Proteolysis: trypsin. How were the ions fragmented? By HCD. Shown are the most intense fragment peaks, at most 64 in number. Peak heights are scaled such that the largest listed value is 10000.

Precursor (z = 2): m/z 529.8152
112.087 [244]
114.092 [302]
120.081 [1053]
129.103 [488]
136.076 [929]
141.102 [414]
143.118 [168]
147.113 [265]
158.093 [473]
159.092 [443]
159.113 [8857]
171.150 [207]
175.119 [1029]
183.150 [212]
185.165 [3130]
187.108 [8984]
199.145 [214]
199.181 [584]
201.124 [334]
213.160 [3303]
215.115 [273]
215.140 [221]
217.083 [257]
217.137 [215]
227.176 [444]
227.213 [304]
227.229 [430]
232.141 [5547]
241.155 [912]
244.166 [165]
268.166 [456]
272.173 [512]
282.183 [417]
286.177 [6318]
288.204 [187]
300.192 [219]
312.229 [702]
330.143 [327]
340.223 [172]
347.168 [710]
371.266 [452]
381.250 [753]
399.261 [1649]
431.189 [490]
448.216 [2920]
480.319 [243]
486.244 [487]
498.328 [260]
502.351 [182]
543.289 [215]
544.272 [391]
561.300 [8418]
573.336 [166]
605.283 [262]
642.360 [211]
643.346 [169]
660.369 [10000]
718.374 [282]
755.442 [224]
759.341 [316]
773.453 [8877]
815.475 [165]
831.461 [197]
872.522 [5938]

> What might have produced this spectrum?
SVVLVLTDGR - near certain, 99%

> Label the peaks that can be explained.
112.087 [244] imm R-NH3
114.092 [302] unassigned
120.081 [1053] unassigned
129.103 [488] unassigned
136.076 [929] unassigned
141.102 [414] unassigned
143.118 [168] unassigned
147.113 [265] unassigned
158.093 [473] y1-NH3
159.092 [443] unassigned
159.113 [8857] a2
171.150 [207] int VV-CO
175.119 [1029] y1
183.150 [212] unassigned
185.165 [3130] int VL-CO
187.108 [8984] b2
199.145 [214] int VV
199.181 [584] unassigned
201.124 [334] unassigned
213.160 [3303] int VL
215.115 [273] y2-NH3
215.140 [221] int LT
217.083 [257] int TD
217.137 [215] unassigned
227.176 [444] unassigned
227.213 [304] unassigned
227.229 [430] unassigned
232.141 [5547] y2
241.155 [912] unassigned
244.166 [165] unassigned
268.166 [456] b3-H2O
272.173 [512] unassigned
282.183 [417] unassigned
286.177 [6318] b3
288.204 [187] unassigned
300.192 [219] unassigned
312.229 [702] int VVL
330.143 [327] y3-NH3
340.223 [172] unassigned
347.168 [710] y3
371.266 [452] a4
381.250 [753] b4-H2O
399.261 [1649] b4
431.189 [490] y4-NH3
448.216 [2920] y4
480.319 [243] b5-H2O
486.244 [487] unassigned
498.328 [260] b5
502.351 [182] unassigned
543.289 [215] y5-H2O
544.272 [391] y5-NH3
561.300 [8418] y5
573.336 [166] unassigned
605.283 [262] unassigned
642.360 [211] y6-H2O
643.346 [169] y6-NH3
660.369 [10000] y6
718.374 [282] unassigned
755.442 [224] y7-H2O
759.341 [316] unassigned
773.453 [8877] y7
815.475 [165] unassigned
831.461 [197] unassigned
872.522 [5938] y8